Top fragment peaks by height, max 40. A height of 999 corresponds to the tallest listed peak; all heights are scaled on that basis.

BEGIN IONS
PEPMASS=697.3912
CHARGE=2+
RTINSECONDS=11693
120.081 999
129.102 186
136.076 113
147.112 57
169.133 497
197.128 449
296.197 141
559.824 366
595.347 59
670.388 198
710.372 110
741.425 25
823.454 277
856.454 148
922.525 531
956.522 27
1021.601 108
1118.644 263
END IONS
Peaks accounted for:
120.081: F immonium
129.102: y1-H2O
136.076: Y immonium
147.112: y1
169.133: internal-PV-CO
197.128: internal-PV
296.197: internal-PVV
559.824: y10^2
595.347: y5
710.372: y6
823.454: y7
922.525: y8
1021.601: y9
1118.644: y10
Best hit: AGFPVVLDATYLK
Certainty: moderate, 75%
Lower-ranked matches: AGFPVVIDATYLK, very low, 25%

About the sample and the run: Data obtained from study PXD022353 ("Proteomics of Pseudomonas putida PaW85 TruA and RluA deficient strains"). Sample origin: Pseudomonas putida KT2440. Experimental condition: strain: PaW85 (KT2440 isogenic); material: whole cells; genotype: truA deletion; medium: M9 glucose + casamino acids; time: mid-log phase. The digesting enzyme was trypsin. Run on LTQ Orbitrap XL.